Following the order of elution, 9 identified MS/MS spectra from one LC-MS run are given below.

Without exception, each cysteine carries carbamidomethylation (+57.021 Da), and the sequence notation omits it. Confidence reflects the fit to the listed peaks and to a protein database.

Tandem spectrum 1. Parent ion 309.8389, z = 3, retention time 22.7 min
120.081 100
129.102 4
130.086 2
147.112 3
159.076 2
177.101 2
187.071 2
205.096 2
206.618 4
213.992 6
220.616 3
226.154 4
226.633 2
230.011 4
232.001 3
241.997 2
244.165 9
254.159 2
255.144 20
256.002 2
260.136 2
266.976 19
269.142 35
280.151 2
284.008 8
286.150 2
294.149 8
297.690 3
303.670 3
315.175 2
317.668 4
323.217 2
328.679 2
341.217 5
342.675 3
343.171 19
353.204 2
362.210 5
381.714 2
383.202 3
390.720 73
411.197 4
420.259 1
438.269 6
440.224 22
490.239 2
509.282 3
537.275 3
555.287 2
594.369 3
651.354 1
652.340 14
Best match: FGERPPPK 99%
Annotated peaks:
| m/z | ion |
|---|---|
| 147.112 | y1 +K |
| 244.165 | y2 +P |
| 341.217 | y3 +P |
| 438.269 | y4 +P |
| 594.369 | y5 +R |
| 297.690 | y5++ |
| 362.210 | y6++ +E |
| 390.720 | y7++ +G |
| 205.096 | b2 +FG |
| 490.239 | b4 +ER |
| 294.149 | b5++ +P |
| 342.675 | b6++ +P |
| 129.102 | y1-H2O |
| 130.086 | y1-NH3 |
| 226.154 | y2-H2O |
| 420.259 | y4-H2O |
| 353.204 | y6-H2O++ |
| 381.714 | y7-H2O++ |
| 177.101 | a2 |
| 159.076 | int(GE-CO) |
| 187.071 | int(GE) |
| 254.159 | int(RP) |
| 286.150 | int(ER) |
| 343.171 | int(GER) |
| 383.202 | int(ERP) |
| 440.224 | int(GERP) |
| 120.081 | immonium F |

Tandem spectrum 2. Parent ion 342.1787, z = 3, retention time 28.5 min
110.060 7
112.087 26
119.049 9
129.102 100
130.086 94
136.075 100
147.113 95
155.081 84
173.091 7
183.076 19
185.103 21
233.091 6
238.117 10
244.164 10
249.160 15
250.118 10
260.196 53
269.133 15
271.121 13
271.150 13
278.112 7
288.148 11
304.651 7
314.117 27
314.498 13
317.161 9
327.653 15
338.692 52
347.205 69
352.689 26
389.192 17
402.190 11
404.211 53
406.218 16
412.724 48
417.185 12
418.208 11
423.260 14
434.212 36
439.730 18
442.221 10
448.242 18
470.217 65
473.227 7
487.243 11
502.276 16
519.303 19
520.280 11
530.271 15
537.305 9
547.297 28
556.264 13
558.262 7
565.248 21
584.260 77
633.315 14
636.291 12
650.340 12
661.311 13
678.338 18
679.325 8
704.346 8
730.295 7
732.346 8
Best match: EAMRNYLK 99%
Annotated peaks:
| m/z | ion |
|---|---|
| 147.113 | y1 +K |
| 260.196 | y2 +L |
| 423.260 | y3 +Y |
| 537.305 | y4 +N |
| 347.205 | y5++ +R |
| 412.724 | y6++ +M |
| 448.242 | y7++ +A |
| 129.102 | y1-H2O |
| 130.086 | y1-NH3 |
| 520.280 | y4-NH3 |
| 338.692 | y5-NH3++ |
| 404.211 | y6-NH3++ |
| 439.730 | y7-NH3++ |
| 183.076 | b2-H2O |
| 314.117 | b3-H2O |
| 470.217 | b4-H2O |
| 584.260 | b5-H2O |
| 173.091 | a2 |
| 250.118 | int(NY-CO) |
| 271.150 | int(RN) |
| 278.112 | int(NY) |
| 288.148 | int(MR) |
| 402.190 | int(MRN) |
| 434.212 | int(RNY) |
| 473.227 | int(AMRN) |
| 547.297 | int(RNYL) |
| 112.087 | immonium R-NH3 |
| 136.075 | immonium Y |

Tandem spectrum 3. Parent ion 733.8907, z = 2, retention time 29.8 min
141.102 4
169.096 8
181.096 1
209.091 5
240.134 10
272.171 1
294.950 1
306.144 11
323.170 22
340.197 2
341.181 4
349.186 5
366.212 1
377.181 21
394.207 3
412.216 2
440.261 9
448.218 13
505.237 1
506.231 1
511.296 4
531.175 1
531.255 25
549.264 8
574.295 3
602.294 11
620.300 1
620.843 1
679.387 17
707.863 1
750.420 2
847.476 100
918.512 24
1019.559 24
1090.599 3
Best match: (pyro)-QPPAATAPAPAAPAPR 99%
Annotated peaks:
| m/z | ion |
|---|---|
| 272.171 | y2 +PR |
| 440.261 | y4 +PA |
| 511.296 | y5 +A |
| 679.387 | y7 +PA |
| 750.420 | y8 +A |
| 847.476 | y9 +P |
| 918.512 | y10 +A |
| 1019.559 | y11 +T |
| 1090.599 | y12 +A |
| 209.091 | b2 +(pyro)-QP |
| 306.144 | b3 +P |
| 377.181 | b4 +A |
| 448.218 | b5 +A |
| 549.264 | b6 +T |
| 620.300 | b7 +A |
| 620.843 | y14-H2O++ |
| 531.255 | b6-H2O |
| 602.294 | b7-H2O |
| 181.096 | a2 |
| 349.186 | a4 |
| 141.102 | int(PA-CO) |
| 169.096 | int(PA) |
| 240.134 | int(PAA) |
| 341.181 | int(PAAT) |
| 412.216 | int(PAATA) |

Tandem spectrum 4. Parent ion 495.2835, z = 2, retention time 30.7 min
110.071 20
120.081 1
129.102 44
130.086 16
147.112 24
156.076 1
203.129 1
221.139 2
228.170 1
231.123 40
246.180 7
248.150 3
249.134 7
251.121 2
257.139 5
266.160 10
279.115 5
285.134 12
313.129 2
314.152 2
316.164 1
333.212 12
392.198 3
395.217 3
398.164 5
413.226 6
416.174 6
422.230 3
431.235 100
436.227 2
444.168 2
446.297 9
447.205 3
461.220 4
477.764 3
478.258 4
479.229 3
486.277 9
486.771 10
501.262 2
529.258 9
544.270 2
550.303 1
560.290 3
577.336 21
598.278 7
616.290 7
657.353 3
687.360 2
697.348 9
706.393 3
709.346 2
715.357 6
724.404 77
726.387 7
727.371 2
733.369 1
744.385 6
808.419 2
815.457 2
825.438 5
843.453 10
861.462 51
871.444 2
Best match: KHFMLSVK 99%
Annotated peaks:
| m/z | ion |
|---|---|
| 147.112 | y1 +K |
| 246.180 | y2 +V |
| 333.212 | y3 +S |
| 446.297 | y4 +L |
| 577.336 | y5 +M |
| 724.404 | y6 +F |
| 861.462 | y7 +H |
| 431.235 | y7++ |
| 266.160 | b2 +KH |
| 413.226 | b3 +F |
| 544.270 | b4 +M |
| 657.353 | b5 +L |
| 744.385 | b6 +S |
| 843.453 | b7 +V |
| 422.230 | b7++ |
| 129.102 | y1-H2O |
| 130.086 | y1-NH3 |
| 228.170 | y2-H2O |
| 706.393 | y6-H2O |
| 248.150 | b2-H2O |
| 249.134 | b2-NH3 |
| 395.217 | b3-H2O |
| 825.438 | b7-H2O |
| 815.457 | a7 |
| 486.277 | precursor-H2O++ |
| 486.771 | precursor-NH3++ |
| 251.121 | int(FM-CO) |
| 257.139 | int(HF-CO) |
| 279.115 | int(FM) |
| 285.134 | int(HF) |
| 392.198 | int(FML) |
| 416.174 | int(HFM) |
| 479.229 | int(FMLS) |
| 529.258 | int(HFML) |
| 110.071 | immonium H |
| 120.081 | immonium F |

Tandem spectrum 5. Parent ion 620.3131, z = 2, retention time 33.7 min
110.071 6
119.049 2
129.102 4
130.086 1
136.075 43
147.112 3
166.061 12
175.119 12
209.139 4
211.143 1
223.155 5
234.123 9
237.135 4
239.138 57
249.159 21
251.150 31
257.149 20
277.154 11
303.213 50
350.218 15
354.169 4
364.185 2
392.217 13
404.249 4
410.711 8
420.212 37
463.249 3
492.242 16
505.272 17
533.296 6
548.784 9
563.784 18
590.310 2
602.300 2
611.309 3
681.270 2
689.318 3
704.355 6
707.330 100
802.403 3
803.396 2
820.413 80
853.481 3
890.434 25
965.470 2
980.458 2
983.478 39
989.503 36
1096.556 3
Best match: (ac)-TLYISDSDKR 99%
Annotated peaks:
| m/z | ion |
|---|---|
| 175.119 | y1 +R |
| 303.213 | y2 +K |
| 505.272 | y4 +SD |
| 707.330 | y6 +SD |
| 354.169 | y6++ |
| 820.413 | y7 +I |
| 410.711 | y7++ |
| 983.478 | y8 +Y |
| 492.242 | y8++ |
| 1096.556 | y9 +L |
| 548.784 | y9++ |
| 257.149 | b2 +(ac)-TL |
| 420.212 | b3 +Y |
| 533.296 | b4 +I |
| 689.318 | y6-H2O |
| 802.403 | y7-H2O |
| 965.470 | y8-H2O |
| 239.138 | b2-H2O |
| 392.217 | a3 |
| 611.309 | precursor-H2O++ |
| 249.159 | int(LY-CO) |
| 277.154 | int(LY) |
| 364.185 | int(YIS) |
| 136.075 | immonium Y |

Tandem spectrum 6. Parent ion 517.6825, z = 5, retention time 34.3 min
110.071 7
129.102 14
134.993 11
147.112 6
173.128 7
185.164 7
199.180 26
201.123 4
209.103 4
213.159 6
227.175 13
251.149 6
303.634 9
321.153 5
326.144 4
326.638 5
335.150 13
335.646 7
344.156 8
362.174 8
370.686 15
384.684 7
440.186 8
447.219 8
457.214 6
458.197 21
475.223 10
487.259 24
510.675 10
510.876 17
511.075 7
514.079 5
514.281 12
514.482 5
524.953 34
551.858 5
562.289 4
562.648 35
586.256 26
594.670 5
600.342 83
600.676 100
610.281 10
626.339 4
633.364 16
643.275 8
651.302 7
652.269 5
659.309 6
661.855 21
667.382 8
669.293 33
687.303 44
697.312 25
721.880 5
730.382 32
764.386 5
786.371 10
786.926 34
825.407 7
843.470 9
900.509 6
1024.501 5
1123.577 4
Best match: ERGDQTVLILHAKVAQKSYGNEK 99%
Annotated peaks:
| m/z | ion |
|---|---|
| 147.112 | y1 +K |
| 447.219 | y4 +GNE |
| 610.281 | y5 +Y |
| 697.312 | y6 +S |
| 825.407 | y7 +K |
| 1024.501 | y9 +AQ |
| 1123.577 | y10 +V |
| 562.289 | y10++ |
| 626.339 | y11++ +K |
| 661.855 | y12++ +A |
| 730.382 | y13++ +H |
| 487.259 | y13+++ |
| 786.926 | y14++ +L |
| 524.953 | y14+++ |
| 843.470 | y15++ +I |
| 562.648 | y15+++ |
| 600.342 | y16+++ +L |
| 633.364 | y17+++ +V |
| 458.197 | b4 |
| 586.256 | b5 +Q |
| 687.303 | b6 +T |
| 344.156 | b6++ |
| 786.371 | b7 +V |
| 129.102 | y1-H2O |
| 326.144 | b3-NH3 |
| 440.186 | b4-H2O |
| 669.293 | b6-H2O |
| 335.150 | b6-H2O++ |
| 384.684 | b7-H2O++ |
| 659.309 | a6 |
| 514.079 | precursor-H2O^5 |
| 514.281 | precursor-NH3^5 |
| 173.128 | int(TV-CO) |
| 185.164 | int(VL-CO) |
| 199.180 | int(LI-CO) |
| 201.123 | int(TV) |
| 209.103 | int(HA) |
| 213.159 | int(VL) |
| 227.175 | int(LI) |
| 251.149 | int(LH) |
| 457.214 | int(RGDQ) |
| 110.071 | immonium H |
| 514.482 | precursor-NH3^5 isotope |
| 600.676 | y16+++ isotope |

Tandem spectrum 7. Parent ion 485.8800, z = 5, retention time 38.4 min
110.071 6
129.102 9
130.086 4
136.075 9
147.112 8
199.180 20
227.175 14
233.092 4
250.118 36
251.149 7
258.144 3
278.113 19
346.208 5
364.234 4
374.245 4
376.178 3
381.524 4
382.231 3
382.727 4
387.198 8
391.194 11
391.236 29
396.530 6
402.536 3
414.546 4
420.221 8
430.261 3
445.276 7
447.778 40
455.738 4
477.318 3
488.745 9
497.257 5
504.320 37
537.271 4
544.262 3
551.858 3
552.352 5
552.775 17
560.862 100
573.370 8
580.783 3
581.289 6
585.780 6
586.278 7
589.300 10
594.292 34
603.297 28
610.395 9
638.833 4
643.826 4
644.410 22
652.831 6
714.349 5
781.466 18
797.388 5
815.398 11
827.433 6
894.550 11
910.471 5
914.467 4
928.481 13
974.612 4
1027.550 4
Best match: NYLKERGDQTVLILHAKVAQK selected as M+1 90%
Annotated peaks:
| m/z | ion |
|---|---|
| 147.112 | y1 +K |
| 346.208 | y3 +AQ |
| 445.276 | y4 +V |
| 573.370 | y5 +K |
| 644.410 | y6 +A |
| 781.466 | y7 +H |
| 391.236 | y7++ |
| 894.550 | y8 +L |
| 447.778 | y8++ |
| 504.320 | y9++ +I |
| 560.862 | y10++ +L |
| 374.245 | y10+++ |
| 610.395 | y11++ +V |
| 430.261 | y19^5 |
| 278.113 | b2 +NY |
| 391.194 | b3 +L |
| 488.745 | b8++ |
| 552.775 | b9++ +Q |
| 603.297 | b10++ +T |
| 402.536 | b10+++ |
| 652.831 | b11++ +V |
| 129.102 | y1-H2O |
| 130.086 | y1-NH3 |
| 258.144 | y2-NH3 |
| 382.727 | y7-NH3++ |
| 552.352 | y10-NH3++ |
| 544.262 | b9-NH3++ |
| 594.292 | b10-H2O++ |
| 643.826 | b11-H2O++ |
| 250.118 | a2 |
| 199.180 | int(LI-CO) |
| 227.175 | int(LI) |
| 251.149 | int(LH) |
| 364.234 | int(ILH) |
| 477.318 | int(LILH) |
| 110.071 | immonium H |
| 136.075 | immonium Y |

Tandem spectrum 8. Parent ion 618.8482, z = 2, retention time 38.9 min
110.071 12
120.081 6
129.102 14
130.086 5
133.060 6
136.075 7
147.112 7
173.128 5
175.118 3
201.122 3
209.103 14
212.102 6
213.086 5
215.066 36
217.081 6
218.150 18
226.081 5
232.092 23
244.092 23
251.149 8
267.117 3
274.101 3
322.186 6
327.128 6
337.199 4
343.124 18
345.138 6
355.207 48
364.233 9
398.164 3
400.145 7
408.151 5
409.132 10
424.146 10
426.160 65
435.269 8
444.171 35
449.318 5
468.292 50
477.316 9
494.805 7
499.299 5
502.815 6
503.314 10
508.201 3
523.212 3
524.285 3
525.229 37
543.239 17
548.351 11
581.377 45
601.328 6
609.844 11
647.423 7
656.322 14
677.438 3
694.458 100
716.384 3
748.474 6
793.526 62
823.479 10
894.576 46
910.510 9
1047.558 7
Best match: (ac)-GDQTVLILHAK 99%
Annotated peaks:
| m/z | ion |
|---|---|
| 147.112 | y1 +K |
| 218.150 | y2 +A |
| 355.207 | y3 +H |
| 468.292 | y4 +L |
| 581.377 | y5 +I |
| 694.458 | y6 +L |
| 793.526 | y7 +V |
| 894.576 | y8 +T |
| 215.066 | b2 +(ac)-GD |
| 343.124 | b3 +Q |
| 444.171 | b4 +T |
| 543.239 | b5 +V |
| 656.322 | b6 +L |
| 129.102 | y1-H2O |
| 130.086 | y1-NH3 |
| 201.122 | y2-NH3 |
| 337.199 | y3-H2O |
| 677.438 | y6-NH3 |
| 502.815 | y9-H2O++ |
| 426.160 | b4-H2O |
| 525.229 | b5-H2O |
| 609.844 | precursor-H2O++ |
| 209.103 | int(HA) |
| 244.092 | int(DQ) |
| 251.149 | int(LH) |
| 322.186 | int(LHA) |
| 327.128 | int(DQT-H2O) |
| 345.138 | int(DQT) |
| 364.233 | int(ILH) |
| 435.269 | int(ILHA) |
| 477.316 | int(LILH) |
| 110.071 | immonium H |

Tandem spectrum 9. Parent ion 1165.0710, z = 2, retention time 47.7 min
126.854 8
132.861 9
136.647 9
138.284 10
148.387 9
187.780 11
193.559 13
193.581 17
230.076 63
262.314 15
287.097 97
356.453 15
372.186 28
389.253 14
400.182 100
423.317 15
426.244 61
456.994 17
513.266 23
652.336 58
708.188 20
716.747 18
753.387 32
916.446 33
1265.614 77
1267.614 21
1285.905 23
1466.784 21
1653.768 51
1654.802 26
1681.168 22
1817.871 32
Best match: NDGIIYSTSLTFTYTPEPGPR 90%
Annotated peaks:
| m/z | ion |
|---|---|
| 426.244 | y4 |
| 652.336 | y6 +PE |
| 753.387 | y7 +T |
| 916.446 | y8 +Y |
| 1265.614 | y11 +TFT |
| 230.076 | b2 +ND |
| 287.097 | b3 +G |
| 400.182 | b4 +I |
| 513.266 | b5 +I |
| 372.186 | a4 |

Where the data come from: Sample origin: Homo sapiens. Protease for the digest: trypsin. Which fragmentation method? HCD.